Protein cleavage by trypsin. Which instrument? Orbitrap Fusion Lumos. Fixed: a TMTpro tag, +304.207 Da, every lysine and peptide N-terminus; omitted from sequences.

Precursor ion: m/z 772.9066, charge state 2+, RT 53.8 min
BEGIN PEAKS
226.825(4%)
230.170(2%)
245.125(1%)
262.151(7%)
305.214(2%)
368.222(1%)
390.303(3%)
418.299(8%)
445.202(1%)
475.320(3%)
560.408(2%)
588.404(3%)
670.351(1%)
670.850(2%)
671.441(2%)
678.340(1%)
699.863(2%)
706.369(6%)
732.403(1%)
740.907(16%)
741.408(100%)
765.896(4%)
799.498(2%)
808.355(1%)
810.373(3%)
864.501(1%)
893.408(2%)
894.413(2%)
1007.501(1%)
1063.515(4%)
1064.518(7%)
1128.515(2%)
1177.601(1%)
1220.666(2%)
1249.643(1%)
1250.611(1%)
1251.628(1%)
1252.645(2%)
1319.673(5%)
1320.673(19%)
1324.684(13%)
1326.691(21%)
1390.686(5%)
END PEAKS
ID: LGLM[Oxidation]AGYQESR, strong
PTMs: oxidation on M4 | Calculated monoisotopic mass: 1543.7989 Da | Precursor mass error: -0.2 ppm | Cleavages seen: 5 of 10 | Precursor neutral mass: 1543.799 Da | Order taken from the database: A5-E9, S10-R11
Peak labels:
p-CH4SO²⁺	740.907
b1	418.299
y2	262.151
y10-CH4SO	1063.515
a1	390.303
b3	588.404
b2	475.320
y7	810.373
a3	560.408
whole tag	305.214
y8-CH4SO isotope	894.413
y8-CH4SO	893.408
b6-CH4SO	799.498
b4-CH4SO	671.441
y2-NH3	245.125